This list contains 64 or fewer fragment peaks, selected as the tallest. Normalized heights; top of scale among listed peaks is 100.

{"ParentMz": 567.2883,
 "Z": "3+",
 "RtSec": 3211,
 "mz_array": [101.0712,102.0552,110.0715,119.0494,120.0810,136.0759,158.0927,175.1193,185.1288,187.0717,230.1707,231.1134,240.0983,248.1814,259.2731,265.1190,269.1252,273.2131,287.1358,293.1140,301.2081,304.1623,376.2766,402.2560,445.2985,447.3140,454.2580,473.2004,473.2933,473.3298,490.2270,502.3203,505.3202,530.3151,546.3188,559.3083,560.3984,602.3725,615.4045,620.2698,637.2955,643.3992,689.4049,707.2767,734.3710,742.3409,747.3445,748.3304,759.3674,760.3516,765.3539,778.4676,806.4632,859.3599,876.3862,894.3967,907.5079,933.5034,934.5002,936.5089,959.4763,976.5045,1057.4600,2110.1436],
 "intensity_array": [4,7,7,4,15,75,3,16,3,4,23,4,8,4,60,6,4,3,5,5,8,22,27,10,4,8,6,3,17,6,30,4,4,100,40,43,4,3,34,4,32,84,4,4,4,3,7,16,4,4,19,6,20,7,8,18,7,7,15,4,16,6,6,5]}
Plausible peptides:
- [TMT6plex]-ATAGLYEQFGEER: 99%
Modified residues: a TMT 6/10/11-plex tag on the N-terminus
Elemental formula: C72[13C]4H115N18[15N]O25
Mass error: +0.9 ppm
Share of listed intensity explained: 66%
Bonds covered: 11 of 12
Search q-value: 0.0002
Fragment matches: 175.1193 y1; 304.1623 y2; 490.2270 y4; 637.2955 y5; 765.3539 y6; 894.3967 y7; 1057.4600 y8; 301.2081 b1; 402.2560 b2; 473.2933 b3; 530.3151 b4; 643.3992 b5; 806.4632 b6; 158.0927 y1-NH3; 287.1358 y2-NH3; 473.2004 y4-NH3; 620.2698 y5-NH3; 747.3445 y6-H2O; 748.3304 y6-NH3; 876.3862 y7-H2O; 273.2131 a1; 445.2985 a3; 502.3203 a4; 615.4045 a5; 778.4676 a6; 187.0717 internal GE; 265.1190 internal YE-CO; 293.1140 internal YE; 101.0712 Q immonium; 102.0552 E immonium; 120.0810 F immonium; 136.0759 Y immonium; 230.1707 cleaved tag

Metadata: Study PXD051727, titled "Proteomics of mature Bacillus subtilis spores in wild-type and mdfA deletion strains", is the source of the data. Sample source (organism): Bacillus subtilis PY79. Sample details: strain: PY79; material: mature spores; extract: high pH reversed-phase peptide fraction; fraction: 2. The enzyme used for digestion was trypsin. Instrument: Orbitrap Fusion.